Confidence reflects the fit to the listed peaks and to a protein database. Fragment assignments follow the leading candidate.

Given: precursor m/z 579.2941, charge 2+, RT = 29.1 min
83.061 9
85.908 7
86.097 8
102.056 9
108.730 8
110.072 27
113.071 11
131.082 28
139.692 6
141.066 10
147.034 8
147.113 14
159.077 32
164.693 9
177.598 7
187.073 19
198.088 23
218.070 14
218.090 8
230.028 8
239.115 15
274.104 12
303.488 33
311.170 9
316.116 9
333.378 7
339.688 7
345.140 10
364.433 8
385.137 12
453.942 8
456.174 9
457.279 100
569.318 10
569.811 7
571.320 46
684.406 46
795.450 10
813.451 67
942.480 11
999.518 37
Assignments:
ion	m/z
y1	147.113
y4	457.279
y5	571.320
y6	684.406
y7	813.451
y8	942.480
y9	999.518
b2	159.077
b4	345.140
b2-H2O	141.066
b3-H2O	198.088
b5-H2O	456.174
a2	131.082
GE internal	187.073
SGE internal	274.104
PNV internal	311.170
GEE internal	316.116
immonium L/I	86.097
immonium E	102.056
Candidates:
* ASGEELNPNVK [99%]
Elemental formula: C48H80N14O19
Calculated monoisotopic mass: 1156.5724 Da
Precursor error: +1.1 ppm
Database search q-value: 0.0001

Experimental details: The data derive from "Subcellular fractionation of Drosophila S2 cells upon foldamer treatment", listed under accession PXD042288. The biological material was derived from Drosophila melanogaster. Sample details: material: cultured cells; medium: Schneider's Drosophila medium; time: 48 h. Protease: trypsin. Measured on Q Exactive HF (HCD).